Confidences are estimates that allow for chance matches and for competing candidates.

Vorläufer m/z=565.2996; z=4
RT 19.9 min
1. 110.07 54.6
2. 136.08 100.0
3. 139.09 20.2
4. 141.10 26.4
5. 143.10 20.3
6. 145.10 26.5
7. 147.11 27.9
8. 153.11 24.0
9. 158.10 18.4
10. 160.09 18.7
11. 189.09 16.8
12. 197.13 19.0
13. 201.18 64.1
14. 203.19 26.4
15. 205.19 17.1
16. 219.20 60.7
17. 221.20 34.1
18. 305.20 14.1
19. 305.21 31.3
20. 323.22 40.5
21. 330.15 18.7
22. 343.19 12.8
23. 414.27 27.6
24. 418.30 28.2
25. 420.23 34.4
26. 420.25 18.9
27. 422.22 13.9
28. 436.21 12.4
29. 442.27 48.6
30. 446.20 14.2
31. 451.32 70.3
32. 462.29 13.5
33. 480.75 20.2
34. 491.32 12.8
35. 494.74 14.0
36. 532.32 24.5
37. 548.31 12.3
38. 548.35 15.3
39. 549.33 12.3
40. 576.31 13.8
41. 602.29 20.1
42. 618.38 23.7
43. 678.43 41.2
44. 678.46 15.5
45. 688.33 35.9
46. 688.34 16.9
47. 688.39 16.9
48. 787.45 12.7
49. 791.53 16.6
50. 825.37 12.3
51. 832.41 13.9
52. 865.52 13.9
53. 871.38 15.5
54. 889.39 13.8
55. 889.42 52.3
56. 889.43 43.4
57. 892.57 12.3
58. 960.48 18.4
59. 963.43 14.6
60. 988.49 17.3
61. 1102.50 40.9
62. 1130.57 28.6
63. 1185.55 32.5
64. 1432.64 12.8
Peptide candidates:
  [+304.2054]-HMDGSGVNTYTLINK[+304.2054]	99%
Modifications: an iTRAQ 8-plex tag on the N-terminus and an iTRAQ 8-plex tag on K15
Elemental formula: C84[13C]14H160N26[15N]2O30S
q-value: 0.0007
Organism: Arachis hypogaea
Observed mass: 2257.169 Da
Ion assignments:
m/z 136.08: imm. Y
m/z 451.32: y1+
m/z 110.07: imm. H
m/z 889.42: b6+
m/z 442.27: b1+
m/z 1185.55: b9-H2O+
m/z 305.21: whole tag
m/z 414.27: a1+
m/z 602.29: b9++
m/z 960.48: a7+
m/z 988.49: b7+
m/z 688.34: b3+
m/z 791.53: y4+
m/z 678.46: y3+
m/z 494.74: b7++
m/z 436.21: b6-H2O++
m/z 892.57: y5+

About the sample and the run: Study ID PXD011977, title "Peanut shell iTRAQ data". This one is from Arachis hypogaea. The sample: run type: fraction series; material: shell; extract: high-pH reversed-phase peptide fraction; itraq channels: mixed treatment conditions. Proteins were cut into peptides with trypsin. MS/MS acquired on TripleTOF 5600.